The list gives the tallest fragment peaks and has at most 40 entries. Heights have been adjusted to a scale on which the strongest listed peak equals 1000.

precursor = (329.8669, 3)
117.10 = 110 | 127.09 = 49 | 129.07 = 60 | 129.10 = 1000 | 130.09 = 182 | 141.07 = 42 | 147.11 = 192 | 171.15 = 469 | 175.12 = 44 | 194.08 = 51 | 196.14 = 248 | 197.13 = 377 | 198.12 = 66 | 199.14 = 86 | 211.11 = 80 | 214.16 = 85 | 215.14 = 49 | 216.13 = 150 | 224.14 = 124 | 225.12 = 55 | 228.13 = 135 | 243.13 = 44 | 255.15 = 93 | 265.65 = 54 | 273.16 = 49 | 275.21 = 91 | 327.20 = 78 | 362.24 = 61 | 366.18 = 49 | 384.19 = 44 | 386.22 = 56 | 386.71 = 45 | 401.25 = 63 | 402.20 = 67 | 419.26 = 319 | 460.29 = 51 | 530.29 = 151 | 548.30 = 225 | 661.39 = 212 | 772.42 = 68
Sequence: VVQLEGSKK 0.99
Elemental formula: C43H78N12O14 | Share of listed intensity explained: 74% | Cleavages seen: 7 of 8 | Observed mass: 986.579 Da | Stretches of unproven order: none
Ion assignments: 147.11 (y1), 275.21 (y2), 362.24 (y3), 419.26 (y4), 548.30 (y5), 661.39 (y6), 199.14 (b2), 327.20 (b3), 129.10 (y1-H2O), 130.09 (y1-NH3), 401.25 (y4-H2O), 530.29 (y5-H2O), 265.65 (y5-H2O^2), 772.42 (y7-NH3), 386.22 (y7-H2O^2), 386.71 (y7-NH3^2), 171.15 (a2), 198.12 (internal SK-H2O), 215.14 (internal LE-CO), 216.13 (internal SK), 225.12 (internal LE-H2O), 228.13 (internal VQ), 243.13 (internal LE), 255.15 (internal GSK-H2O), 273.16 (internal GSK), 402.20 (internal EGSK)

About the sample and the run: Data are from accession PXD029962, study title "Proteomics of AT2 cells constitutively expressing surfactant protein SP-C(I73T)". Sample origin: Mus musculus. The sample: strain: C57BL/6J; material: isolated lung alveolar type 2 cells; genotype: Sftpc I73T knock-in (I73T/CreERT). The peptides come from proteins digested with trypsin. Data were collected with HCD fragmentation on Q Exactive HF.